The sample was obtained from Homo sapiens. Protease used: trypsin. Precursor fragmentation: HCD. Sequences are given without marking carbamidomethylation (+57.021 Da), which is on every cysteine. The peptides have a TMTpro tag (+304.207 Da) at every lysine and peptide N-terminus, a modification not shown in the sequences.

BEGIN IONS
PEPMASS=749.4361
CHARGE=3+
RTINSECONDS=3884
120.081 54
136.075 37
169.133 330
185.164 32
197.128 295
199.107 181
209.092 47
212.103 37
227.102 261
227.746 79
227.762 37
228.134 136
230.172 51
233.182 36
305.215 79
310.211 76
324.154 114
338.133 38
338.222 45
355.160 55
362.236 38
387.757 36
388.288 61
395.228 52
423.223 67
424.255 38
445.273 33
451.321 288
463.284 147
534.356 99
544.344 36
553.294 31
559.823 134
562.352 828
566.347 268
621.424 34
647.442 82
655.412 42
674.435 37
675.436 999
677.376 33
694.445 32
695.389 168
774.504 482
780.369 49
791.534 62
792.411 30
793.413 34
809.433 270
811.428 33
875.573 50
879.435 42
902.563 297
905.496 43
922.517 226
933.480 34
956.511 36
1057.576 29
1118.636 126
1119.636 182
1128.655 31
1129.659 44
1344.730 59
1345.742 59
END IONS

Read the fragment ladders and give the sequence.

The precursor sits at m/z 749.4361 with charge 3+, so the neutral mass is 2245.286 Da.

y ions: C-terminus first, starting mass water plus a proton (19.018):
y1 451.321: +432.303 = K(+304.21)
y2 566.347: +115.026 = D
y3 695.389: +129.042 = E
y4 809.433: +114.044 = N
y5 922.517: +113.084 = L/I
y7 1118.636: +196.119 = a gap consistent with P + V
y9 1344.730: +226.094 = a gap consistent with E + P
Mass difference, last y ion to MH+: 901.56 = a stretch of undetermined residues

Starting from a proton (1.007), the b series reads from the N-terminus:
b1 362.236: +361.229 = G with the terminal +304.21
b2 463.284: +101.048 = T
b3 562.352: +99.068 = V
b4 675.436: +113.084 = L/I
b5 774.504: +99.068 = V
b6 902.563: +128.059 = Q
b8 1128.655: +226.092 = a gap consistent with E + P

That gives GTVLVQ[gap 226.092][gap 196.119]LNEDK; these steps do not settle the rest. Leu and Ile weigh the same, so both are written L.

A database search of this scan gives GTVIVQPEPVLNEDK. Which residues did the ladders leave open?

226.092 Da is PE, whose residues add up to 226.095.
196.119 Da is PV, whose residues add up to 196.121.
The whole peptide comes to 2245.281 Da, against 2245.286 measured.

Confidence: 0.99
Peak assignments:
- 675.436: b4
- 562.352: b3
- 774.504: b5
- 169.133: PV-CO internal
- 902.563: b6
- 197.128: PV internal
- 451.321: y1
- 809.433: y4
- 566.347: y2
- 227.102: PE internal
- 922.517: y5
- 199.107: PE-CO internal
- 695.389: y3
- 463.284: b2
- 228.134: VQ internal
- 559.823: y7(2+)
- 1118.636: y7
- 324.154: PEP internal
- 534.356: a3
- 647.442: a4
- 305.215: intact tag
- 310.211: PVL internal
- 423.223: PEPV internal
- 1345.742: y9 iso1
- 1344.730: y9
- 355.160: QPE internal
- 209.092: PE-H2O internal
- 905.496: y5-NH3
- 424.255: PVLN internal
- 362.236: b1
- 544.344: b3-H2O
- 677.376: y3-H2O
- 445.273: b2-H2O
- 1128.655: b8
- 553.294: PVLNE internal
- 792.411: y4-NH3